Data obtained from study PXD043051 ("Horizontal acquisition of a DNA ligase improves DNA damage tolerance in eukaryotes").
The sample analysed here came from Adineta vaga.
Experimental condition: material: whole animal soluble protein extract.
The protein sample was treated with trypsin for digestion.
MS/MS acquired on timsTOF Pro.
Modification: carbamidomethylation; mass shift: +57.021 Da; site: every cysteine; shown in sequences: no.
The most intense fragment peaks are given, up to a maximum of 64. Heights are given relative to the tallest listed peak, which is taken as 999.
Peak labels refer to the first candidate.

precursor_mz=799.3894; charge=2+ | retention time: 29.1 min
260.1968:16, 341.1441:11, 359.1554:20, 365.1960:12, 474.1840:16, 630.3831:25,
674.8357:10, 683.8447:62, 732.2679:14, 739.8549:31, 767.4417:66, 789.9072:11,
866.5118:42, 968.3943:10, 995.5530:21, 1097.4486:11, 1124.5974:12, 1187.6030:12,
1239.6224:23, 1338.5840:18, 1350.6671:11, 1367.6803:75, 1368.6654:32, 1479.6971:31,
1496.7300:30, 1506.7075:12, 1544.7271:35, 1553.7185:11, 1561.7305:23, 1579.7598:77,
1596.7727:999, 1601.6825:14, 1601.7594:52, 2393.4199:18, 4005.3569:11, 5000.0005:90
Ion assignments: y2 = 260.1968, b3-18 = 341.1441, b3 = 359.1554, internal VHQ = 365.1960, b4 = 474.1840, y5 = 630.3831, b6 = 732.2679, y12-18^2 = 739.8549, y6 = 767.4417, y7 = 866.5118, b8 = 968.3943, y8 = 995.5530, y9 = 1124.5974, y10 = 1239.6224, b11 = 1338.5840, y11-18 = 1350.6671, y11 = 1368.6654, y12-17 = 1479.6971, y12 = 1496.7300
Best candidate: TQEDEEVHQELLK [very high, 99%]
Modifications: none | Calculated monoisotopic mass: 1596.7631 Da | Precursor mass error: +0.7 ppm | Explained intensity: 23% | Bonds covered: 9 of 12 | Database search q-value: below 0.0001 | Order not shown by the fragments: Q9-L11, L12-K13